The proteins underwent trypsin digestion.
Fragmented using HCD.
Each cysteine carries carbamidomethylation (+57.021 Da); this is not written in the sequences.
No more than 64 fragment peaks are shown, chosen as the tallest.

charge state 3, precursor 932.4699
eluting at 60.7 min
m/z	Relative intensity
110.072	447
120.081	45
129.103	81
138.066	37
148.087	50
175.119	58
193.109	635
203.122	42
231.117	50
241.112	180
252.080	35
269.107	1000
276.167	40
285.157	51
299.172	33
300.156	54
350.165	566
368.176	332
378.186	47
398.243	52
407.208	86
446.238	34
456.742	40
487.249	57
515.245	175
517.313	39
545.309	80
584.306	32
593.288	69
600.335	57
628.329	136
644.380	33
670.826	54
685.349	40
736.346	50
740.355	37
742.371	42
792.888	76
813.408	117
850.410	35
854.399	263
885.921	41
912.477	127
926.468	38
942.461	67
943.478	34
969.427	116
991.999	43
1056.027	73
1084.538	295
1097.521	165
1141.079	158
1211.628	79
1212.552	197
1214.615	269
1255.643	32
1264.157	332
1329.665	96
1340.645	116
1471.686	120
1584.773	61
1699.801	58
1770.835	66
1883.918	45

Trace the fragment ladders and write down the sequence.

Precursor: m/z 932.4699; charge: 3+; neutral mass: 2794.388 Da.

y series read C-terminus first; origin at water plus a proton (19.018):
y1 175.119: +156.101 = R
y2 276.167: +101.048 = T
y3 407.208: +131.041 = M
y4 593.288: +186.080 = W
y5 740.355: +147.067 = F
y6 854.399: +114.044 = N
y7 969.427: +115.028 = D
y8 1097.521: +128.094 = K
y9 1212.552: +115.031 = D
y10 1340.645: +128.093 = K
y11 1471.686: +131.041 = M
y12 1584.773: +113.087 = L/I
y13 1699.801: +115.028 = D
y14 1770.835: +71.034 = A
y15 1883.918: +113.083 = L/I
From the end of the y ladder to the whole peptide (MH+): 911.48 = a stretch of undetermined residues

The b series is read from the N-terminus and starts from a proton (1.007):
b2 269.107: +268.100 = possibly H + M
b3 368.176: +99.069 = V
b4 515.245: +147.069 = F
b5 628.329: +113.084 = L/I
b6 685.349: +57.020 = G
b7 742.371: +57.022 = G
b8 813.408: +71.037 = A
b9 912.477: +99.069 = V
b ion 1211.628: +299.151 = possibly L/I + W

Together the steps give [268.100 Da]VFLGGAVLADLMKDKDNFWMTR, with each open stretch written as its mass. L is written for L/I.

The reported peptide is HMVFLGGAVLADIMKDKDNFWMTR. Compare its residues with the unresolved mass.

268.100 = HM (calculated 268.099)
Its calculated mass is 2794.376 Da, and the precursor gives 2794.388.

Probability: 0.99
Assigned peaks:
110.07	immonium H
120.08	immonium F
175.12	y1
203.12	internal MV-CO
231.12	internal MV
241.11	a2
269.11	b2
276.17	y2
285.16	internal GGAV
299.17	internal LGGA
300.16	internal LAD
350.17	b3-H2O
368.18	b3
378.19	internal MVF
407.21	y3
456.74	b9++
487.25	a4
515.25	b4
593.29	y4
600.34	a5
628.33	b5
670.83	y10++
685.35	b6
736.35	y11++
740.36	y5
742.37	b7
792.89	y12++
813.41	b8
850.41	y13++
854.40	y6
885.92	y14++
912.48	b9
926.47	parent-H2O+++
942.46	y15++
969.43	y7
992.00	y16++
1056.03	y18++
1084.54	y19++
1097.52	y8
1141.08	y20++
1211.63	b12
1212.55	y9
1214.62	y21++
1255.64	y22-NH3++
1264.16	y22++
1329.67	y23++
1340.65	y10
1471.69	y11
1584.77	y12
1699.80	y13
1770.84	y14
1883.92	y15